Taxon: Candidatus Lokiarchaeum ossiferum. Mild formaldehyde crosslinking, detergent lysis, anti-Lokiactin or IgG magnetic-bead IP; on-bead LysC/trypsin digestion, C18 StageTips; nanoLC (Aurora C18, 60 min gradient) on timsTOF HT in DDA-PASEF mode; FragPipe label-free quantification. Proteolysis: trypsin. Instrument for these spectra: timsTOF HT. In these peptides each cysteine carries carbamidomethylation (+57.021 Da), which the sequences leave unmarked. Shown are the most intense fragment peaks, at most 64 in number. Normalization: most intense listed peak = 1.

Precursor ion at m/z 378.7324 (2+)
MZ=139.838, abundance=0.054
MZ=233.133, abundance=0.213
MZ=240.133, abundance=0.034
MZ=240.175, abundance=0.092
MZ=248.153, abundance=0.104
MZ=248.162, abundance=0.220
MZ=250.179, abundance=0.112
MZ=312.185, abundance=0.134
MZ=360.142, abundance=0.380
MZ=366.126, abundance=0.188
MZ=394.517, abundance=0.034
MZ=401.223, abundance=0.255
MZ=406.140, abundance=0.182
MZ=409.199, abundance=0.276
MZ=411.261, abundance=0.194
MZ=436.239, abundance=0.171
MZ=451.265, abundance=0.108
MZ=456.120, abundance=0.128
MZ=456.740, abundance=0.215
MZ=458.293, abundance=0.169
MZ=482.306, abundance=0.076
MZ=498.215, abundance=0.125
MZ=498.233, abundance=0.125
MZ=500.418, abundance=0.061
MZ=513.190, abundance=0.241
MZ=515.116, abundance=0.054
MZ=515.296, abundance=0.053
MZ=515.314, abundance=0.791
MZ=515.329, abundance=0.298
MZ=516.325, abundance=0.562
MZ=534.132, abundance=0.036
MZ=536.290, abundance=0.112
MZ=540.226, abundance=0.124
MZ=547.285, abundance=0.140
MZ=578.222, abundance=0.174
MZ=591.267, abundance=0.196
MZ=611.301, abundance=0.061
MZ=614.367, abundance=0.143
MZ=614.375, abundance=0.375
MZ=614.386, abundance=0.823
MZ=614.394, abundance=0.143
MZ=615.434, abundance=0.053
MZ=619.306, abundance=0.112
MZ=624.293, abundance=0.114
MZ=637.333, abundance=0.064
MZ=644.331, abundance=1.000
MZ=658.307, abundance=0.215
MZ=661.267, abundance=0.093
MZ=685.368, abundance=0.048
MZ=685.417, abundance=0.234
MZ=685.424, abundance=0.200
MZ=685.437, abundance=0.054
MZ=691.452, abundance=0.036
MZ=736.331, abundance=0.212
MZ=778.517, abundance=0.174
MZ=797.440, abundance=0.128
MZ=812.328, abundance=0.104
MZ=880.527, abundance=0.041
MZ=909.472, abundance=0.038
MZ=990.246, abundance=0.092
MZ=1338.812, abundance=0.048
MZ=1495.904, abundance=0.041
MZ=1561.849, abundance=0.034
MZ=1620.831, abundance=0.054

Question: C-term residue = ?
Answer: That is lysine (K).

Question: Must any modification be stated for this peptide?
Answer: No.

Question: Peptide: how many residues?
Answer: Residues: 8.

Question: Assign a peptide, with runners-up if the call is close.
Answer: AAVGPITK 99%

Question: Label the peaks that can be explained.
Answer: y6 614.39, y5 515.31, y2 248.16, y7 685.42, y4 458.29

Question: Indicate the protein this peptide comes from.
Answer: Probable translation initiation factor IF-2 (infB, A0ABY6HNJ0), residues 411 to 418.

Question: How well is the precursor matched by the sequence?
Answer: The theoretical value, m/z 378.7343, yields a relative error of -5.1 ppm.

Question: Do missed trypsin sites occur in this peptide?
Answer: Missed sites: 0.